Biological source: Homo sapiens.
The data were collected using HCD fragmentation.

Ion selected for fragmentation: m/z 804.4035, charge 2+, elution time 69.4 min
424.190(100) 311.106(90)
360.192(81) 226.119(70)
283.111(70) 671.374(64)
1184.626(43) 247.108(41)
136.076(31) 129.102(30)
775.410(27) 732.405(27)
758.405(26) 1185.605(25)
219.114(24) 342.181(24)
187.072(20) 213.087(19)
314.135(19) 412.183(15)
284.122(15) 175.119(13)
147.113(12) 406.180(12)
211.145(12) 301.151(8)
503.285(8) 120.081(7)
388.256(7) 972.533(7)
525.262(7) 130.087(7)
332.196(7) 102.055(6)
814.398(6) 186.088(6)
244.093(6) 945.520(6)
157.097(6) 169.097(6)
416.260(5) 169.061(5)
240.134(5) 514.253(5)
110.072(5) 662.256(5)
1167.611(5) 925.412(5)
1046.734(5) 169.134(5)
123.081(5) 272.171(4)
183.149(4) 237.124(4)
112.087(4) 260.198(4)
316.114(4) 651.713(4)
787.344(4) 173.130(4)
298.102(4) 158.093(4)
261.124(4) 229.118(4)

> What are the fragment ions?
{"147.11": "y1 +K", "260.20": "y2 +L", "388.26": "y3 +Q", "503.29": "y4 +D", "671.37": "y6 +PA", "758.41": "y7 +S", "972.53": "y9 +TL", "1184.63": "y11 +PD", "311.11": "b2 +M[Oxidation]Y", "424.19": "b3 +L", "129.10": "y1-H2O", "130.09": "y1-NH3", "247.11": "b2-CH4SO", "360.19": "b3-CH4SO", "406.18": "b3-H2O", "283.11": "a2", "169.10": "int. PA", "183.15": "int. LP-CO", "187.07": "int. AD", "211.15": "int. LP", "213.09": "int. PD", "244.09": "int. DQ", "314.14": "int. PDT", "412.18": "int. PADQ", "514.25": "int. PDTLS", "136.08": "imm Y"}

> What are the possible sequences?
M[Oxidation]YLPDTLSPADQLK
P(correct): 0.99
Other candidates: none close